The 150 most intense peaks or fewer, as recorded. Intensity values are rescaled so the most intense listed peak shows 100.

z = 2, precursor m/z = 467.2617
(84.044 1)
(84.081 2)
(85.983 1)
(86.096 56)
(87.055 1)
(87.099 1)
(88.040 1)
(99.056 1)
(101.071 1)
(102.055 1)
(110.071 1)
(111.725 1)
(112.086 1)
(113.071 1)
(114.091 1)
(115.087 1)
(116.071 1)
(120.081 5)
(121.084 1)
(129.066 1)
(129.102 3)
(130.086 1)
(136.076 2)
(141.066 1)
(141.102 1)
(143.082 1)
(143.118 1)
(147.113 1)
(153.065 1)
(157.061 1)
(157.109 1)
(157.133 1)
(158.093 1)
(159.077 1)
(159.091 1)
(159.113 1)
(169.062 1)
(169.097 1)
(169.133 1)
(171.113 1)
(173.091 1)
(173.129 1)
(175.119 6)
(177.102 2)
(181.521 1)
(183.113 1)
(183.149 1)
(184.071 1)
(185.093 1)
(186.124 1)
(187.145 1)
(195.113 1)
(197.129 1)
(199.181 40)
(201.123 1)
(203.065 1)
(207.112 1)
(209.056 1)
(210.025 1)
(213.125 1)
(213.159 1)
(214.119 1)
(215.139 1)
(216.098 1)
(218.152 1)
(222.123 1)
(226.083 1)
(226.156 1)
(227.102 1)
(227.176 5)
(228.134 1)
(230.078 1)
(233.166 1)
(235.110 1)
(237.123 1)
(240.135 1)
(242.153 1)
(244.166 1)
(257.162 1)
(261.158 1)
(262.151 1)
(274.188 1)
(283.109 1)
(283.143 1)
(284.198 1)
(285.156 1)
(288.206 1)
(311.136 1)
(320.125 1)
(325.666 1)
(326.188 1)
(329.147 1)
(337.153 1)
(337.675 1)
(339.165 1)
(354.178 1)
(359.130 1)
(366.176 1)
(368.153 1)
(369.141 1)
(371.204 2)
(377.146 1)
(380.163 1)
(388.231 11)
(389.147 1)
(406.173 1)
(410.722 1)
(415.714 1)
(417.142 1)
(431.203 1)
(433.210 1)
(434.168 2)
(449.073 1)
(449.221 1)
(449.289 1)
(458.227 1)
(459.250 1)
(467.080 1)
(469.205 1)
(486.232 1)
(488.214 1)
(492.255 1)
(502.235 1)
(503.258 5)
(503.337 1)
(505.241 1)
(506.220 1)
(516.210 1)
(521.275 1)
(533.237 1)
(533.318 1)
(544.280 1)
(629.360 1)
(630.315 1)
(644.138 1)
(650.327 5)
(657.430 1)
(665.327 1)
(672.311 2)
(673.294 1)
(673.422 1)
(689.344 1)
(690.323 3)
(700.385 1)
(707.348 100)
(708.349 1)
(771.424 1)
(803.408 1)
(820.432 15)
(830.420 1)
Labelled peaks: 175.119 = y1 +R; 274.188 = y2 +V; 388.231 = y3 +N; 503.258 = y4 +D; 650.327 = y5 +F; 325.666 = y5++; 707.348 = y6 +G; 354.178 = y6++; 820.432 = y7 +I; 410.722 = y7++; 227.176 = b2 +II; 284.198 = b3 +G; 157.109 = y1-H2O; 158.093 = y1-NH3; 257.162 = y2-NH3; 371.204 = y3-NH3; 486.232 = y4-NH3; 689.344 = y6-H2O; 690.323 = y6-NH3; 803.408 = y7-NH3; 199.181 = a2; 143.118 = int. IG-CO; 171.113 = int. IG; 186.124 = int. NV-CO; 214.119 = int. NV; 230.078 = int. DN; 320.125 = int. GFD; 329.147 = int. DNV; 377.146 = int. FDN; 433.210 = int. IGFD; 434.168 = int. GFDN; 86.096 = immonium L/I; 87.055 = immonium N; 88.040 = immonium D; 112.086 = immonium R-NH3; 120.081 = immonium F; 87.099 = immonium L/I iso1; 121.084 = immonium F iso1; 708.349 = y6 iso1
Assignment: IIGFDNVR
Reliability: 99%
Lower-ranked matches: n/a
Mods: none | Elemental formula: C42H68N12O12 | Matched intensity: 84% | Bond coverage: 7 of 7 | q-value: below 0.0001 | Stretches of unproven order: none

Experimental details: Species of origin: Lathyrus oleraceus. Recorded for this sample: material: chloroplast membrane fraction; extract: sucrose gradient membrane fraction, in-gel tryptic digest. The proteins were cleaved with trypsin. Instrument for these spectra: Orbitrap Eclipse.